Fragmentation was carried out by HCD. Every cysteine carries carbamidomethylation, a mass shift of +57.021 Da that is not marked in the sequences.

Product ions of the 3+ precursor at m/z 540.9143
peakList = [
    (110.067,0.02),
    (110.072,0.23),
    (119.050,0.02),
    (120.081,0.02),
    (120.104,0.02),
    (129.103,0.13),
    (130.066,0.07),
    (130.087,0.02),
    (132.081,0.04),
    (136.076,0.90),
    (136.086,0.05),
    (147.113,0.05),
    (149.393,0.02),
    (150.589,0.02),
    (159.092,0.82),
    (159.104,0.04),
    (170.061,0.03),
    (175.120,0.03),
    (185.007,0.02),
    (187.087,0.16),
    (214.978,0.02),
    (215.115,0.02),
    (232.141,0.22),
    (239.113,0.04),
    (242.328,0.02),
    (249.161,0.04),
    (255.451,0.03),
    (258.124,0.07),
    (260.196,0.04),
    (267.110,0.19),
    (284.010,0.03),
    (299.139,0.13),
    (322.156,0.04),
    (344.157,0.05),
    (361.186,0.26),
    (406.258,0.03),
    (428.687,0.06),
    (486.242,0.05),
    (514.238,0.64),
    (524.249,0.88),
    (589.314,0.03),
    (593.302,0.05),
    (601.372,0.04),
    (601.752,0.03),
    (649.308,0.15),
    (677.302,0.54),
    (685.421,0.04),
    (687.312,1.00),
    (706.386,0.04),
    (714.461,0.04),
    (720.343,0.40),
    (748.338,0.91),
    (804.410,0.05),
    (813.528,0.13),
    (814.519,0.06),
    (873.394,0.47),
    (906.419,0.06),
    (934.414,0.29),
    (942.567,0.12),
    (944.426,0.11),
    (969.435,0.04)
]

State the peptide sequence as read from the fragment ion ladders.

With m/z 540.9143 and charge 3+, the precursor has a neutral mass of 1619.721 Da.

y fragments, read from the C-terminus, starting with one water and one proton (19.018):
y1 175.120: +156.102 = R
y2 232.141: +57.021 = G
y3 361.186: +129.045 = E
y4 524.249: +163.063 = Y
y5 687.312: +163.063 = Y
y6 873.394: +186.082 = W
y7 944.426: +71.032 = A
Going from the last y ion to the whole peptide (MH+): 676.30 = a gap of unknown composition

b ladder (N-terminus first), start = proton (1.007):
b? 514.238: +513.231 = a gap of unknown composition
b? 677.302: +163.064 = Y
b? 748.338: +71.036 = A
b? 934.414: +186.076 = W

The steps fix [513.231 Da]YAWYYEGR, where a mass stands for residues that they leave open.

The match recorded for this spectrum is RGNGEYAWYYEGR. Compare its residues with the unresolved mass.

513.231 Da is RGNGE, whose residues add up to 513.230.
The peptide's calculated mass is 1619.712 Da.

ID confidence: 0.99
Matched peaks: imm(Y) 136.076 | imm(W) 159.092 | y1 175.120 | y2-NH3 215.115 | y2 232.141 | AW internal 258.124 | y5++ 344.157 | y3 361.186 | y6-NH3++ 428.687 | a5 486.242 | b5 514.238 | y4 524.249 | a6 649.308 | b6 677.302 | y5 687.312 | a7 720.343 | b7 748.338 | y6 873.394 | a8 906.419 | b8 934.414 | y7 944.426